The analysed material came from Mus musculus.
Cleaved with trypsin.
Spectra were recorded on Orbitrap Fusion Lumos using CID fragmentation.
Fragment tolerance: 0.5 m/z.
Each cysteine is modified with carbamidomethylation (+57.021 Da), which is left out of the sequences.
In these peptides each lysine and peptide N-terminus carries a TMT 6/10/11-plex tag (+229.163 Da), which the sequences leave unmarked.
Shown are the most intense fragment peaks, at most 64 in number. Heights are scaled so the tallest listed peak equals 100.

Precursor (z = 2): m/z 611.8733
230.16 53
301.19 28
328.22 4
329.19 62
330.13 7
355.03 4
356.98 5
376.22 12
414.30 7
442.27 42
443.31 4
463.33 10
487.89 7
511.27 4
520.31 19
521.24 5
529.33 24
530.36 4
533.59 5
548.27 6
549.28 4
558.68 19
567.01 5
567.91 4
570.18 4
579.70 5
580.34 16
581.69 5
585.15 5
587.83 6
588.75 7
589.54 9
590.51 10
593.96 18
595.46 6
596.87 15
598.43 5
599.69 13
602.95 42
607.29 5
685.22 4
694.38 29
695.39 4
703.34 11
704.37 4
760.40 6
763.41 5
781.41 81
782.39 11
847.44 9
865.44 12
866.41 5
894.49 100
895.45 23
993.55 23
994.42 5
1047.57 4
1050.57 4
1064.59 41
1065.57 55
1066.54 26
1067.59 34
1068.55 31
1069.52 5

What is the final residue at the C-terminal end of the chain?
That is lysine (K).

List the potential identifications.
VISSSGSK (confidence 0.99)

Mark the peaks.
301.19 -> a1, 329.19 -> b1, 376.22 -> y1, 414.30 -> a2, 442.27 -> b2, 443.31 -> b2 M+1, 463.33 -> y2, 511.27 -> b3-H2O, 520.31 -> y3, 521.24 -> y3 M+1, 529.33 -> b3, 530.36 -> b3 M+1, 598.43 -> b4-H2O, 602.95 -> prec-H2O++, 607.29 -> y4, 694.38 -> y5, 695.39 -> y5 M+1, 703.34 -> b5, 704.37 -> b5 M+1, 760.40 -> b6, 763.41 -> y6-H2O, 781.41 -> y6, 782.39 -> y6 M+1, 847.44 -> b7, 894.49 -> y7, 895.45 -> y7 M+1

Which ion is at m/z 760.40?
The ion b6 gives the peak at m/z 760.40; it corresponds to the first 6 residues (VISSSG), charge 1+.